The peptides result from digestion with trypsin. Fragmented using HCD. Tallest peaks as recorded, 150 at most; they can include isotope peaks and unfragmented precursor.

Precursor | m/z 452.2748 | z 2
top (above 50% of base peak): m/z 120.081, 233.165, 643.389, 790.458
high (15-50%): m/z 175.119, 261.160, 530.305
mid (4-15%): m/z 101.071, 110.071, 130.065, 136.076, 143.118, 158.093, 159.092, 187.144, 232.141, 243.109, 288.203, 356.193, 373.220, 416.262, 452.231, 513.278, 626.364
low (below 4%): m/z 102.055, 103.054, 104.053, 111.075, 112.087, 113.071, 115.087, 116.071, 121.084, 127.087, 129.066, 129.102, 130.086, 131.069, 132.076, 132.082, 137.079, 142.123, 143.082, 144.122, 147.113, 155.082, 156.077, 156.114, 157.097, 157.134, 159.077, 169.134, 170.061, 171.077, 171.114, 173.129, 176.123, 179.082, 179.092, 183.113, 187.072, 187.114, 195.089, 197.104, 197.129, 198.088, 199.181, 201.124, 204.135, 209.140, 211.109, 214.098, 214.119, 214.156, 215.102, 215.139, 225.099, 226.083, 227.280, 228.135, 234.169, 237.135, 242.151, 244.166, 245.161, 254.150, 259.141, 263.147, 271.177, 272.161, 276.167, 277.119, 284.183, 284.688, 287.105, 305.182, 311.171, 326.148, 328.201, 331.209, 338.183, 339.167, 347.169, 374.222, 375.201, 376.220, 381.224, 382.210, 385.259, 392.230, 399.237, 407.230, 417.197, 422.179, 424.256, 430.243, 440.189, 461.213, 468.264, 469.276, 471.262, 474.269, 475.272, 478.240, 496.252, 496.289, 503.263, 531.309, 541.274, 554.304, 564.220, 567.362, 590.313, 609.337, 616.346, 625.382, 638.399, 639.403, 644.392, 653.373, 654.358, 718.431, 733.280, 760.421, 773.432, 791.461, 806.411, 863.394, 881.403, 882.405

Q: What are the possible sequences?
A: IFINQIR
Conf.: almost certain

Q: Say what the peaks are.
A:
- 175.119: y1
- 288.203: y2
- 416.262: y3
- 530.305: y4
- 643.389: y5
- 790.458: y6
- 261.160: b2
- 616.346: b5
- 158.093: y1-NH3
- 271.177: y2-NH3
- 399.237: y3-NH3
- 513.278: y4-NH3
- 626.364: y5-NH3
- 773.432: y6-NH3
- 471.262: b4-NH3
- 233.165: a2
- 214.156: int QI-CO
- 228.135: int IN
- 242.151: int QI
- 243.109: int NQ
- 356.193: int INQ
- 375.201: int FIN
- 469.276: int INQI
- 503.263: int FINQ
- 101.071: Imm-Q
- 112.087: Imm-R-NH3
- 120.081: Imm-F
- 121.084: Imm-F 13C
- 176.123: y1 13C
- 234.169: a2 13C
- 531.309: y4 13C
- 644.392: y5 13C
- 791.461: y6 13C

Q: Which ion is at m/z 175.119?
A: Identity of m/z 175.119: y1 - the last residue (R), charge 1+.

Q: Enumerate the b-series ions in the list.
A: b2 and b5.

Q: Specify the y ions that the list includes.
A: y1, y2, y3, y4, y5 and y6.

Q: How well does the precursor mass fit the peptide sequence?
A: The theoretical value, m/z 452.2742, yields a relative error of +1.4 ppm.